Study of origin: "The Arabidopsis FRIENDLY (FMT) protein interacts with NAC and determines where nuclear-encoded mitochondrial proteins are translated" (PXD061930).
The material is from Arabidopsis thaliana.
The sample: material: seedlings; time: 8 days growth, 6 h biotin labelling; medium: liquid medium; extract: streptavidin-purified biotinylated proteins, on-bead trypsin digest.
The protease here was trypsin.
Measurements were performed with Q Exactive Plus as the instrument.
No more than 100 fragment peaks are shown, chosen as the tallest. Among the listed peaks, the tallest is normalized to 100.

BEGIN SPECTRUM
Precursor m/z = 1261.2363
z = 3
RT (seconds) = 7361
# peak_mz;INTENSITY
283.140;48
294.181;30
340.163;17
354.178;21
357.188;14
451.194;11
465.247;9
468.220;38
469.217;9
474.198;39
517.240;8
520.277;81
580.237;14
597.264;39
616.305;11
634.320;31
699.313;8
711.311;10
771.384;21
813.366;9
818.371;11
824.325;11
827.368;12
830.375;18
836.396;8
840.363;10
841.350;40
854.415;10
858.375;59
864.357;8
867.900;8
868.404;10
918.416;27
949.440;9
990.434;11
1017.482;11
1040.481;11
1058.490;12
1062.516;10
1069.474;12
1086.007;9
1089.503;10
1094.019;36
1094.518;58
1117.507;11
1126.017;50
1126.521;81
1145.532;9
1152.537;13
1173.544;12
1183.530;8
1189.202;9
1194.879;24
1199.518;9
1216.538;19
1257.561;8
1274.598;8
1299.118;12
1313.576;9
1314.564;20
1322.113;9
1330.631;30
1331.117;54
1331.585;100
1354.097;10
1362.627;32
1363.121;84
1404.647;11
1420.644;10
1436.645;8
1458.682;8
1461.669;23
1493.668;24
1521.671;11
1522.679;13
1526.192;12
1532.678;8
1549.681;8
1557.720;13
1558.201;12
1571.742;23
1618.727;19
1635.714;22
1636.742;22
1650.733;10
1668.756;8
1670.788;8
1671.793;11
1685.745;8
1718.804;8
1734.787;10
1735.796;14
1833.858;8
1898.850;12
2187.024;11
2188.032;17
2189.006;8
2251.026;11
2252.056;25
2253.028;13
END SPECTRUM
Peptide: SIPNAGQEGGFPNFDPQQYVNTM(ox)QQVM(ox)HNPEFK
Posterior probability: 99%
Formula: C165H241N45O54S2
Precursor error: -1.8 ppm
Explained intensity: 56%
Observed mass: 3780.687 Da
Peaks accounted for: 283.140 int PNA, 294.181 y2, 340.163 int PNAG, 354.178 int PQQ, 451.194 y7-NH3++, 465.247 b5-H2O, 468.220 int PNAGQ, 474.198 int PNFD, 517.240 int PQQY, 520.277 y4, 597.264 int PNAGQE, 616.305 y5-H2O, 634.320 y5, 699.313 int PNFDPQ, 771.384 y6, 818.371 y13++, 836.396 b9-H2O, 854.415 b9, 867.900 y14++, 868.404 y14++ iso1, 918.416 y7, 949.440 y15++, 1017.482 y8, 1040.481 b11-H2O, 1058.490 b11, 1094.019 y18-CH4SO++, 1094.518 y18-CH4SO++ iso1, 1117.507 y18-NH3++, 1126.017 y18++, 1126.521 y18++ iso1, 1145.532 y9, 1183.530 y19++, 1354.097 y22-NH3++, 1362.627 y22++, 1363.121 y22++ iso1, 1420.644 y11, 1521.671 y12, 1522.679 y12 iso1, 1557.720 y26++, 1618.727 y13-NH3, 1635.714 y13, 1670.788 y14-CH4SO, 1671.793 y14-CH4SO iso1, 1685.745 y29++, 1734.787 y14, 1735.796 b31-H2O++, 1833.858 y15-CH4SO, 2187.024 y18-CH4SO, 2188.032 y18-CH4SO iso1, 2251.026 y18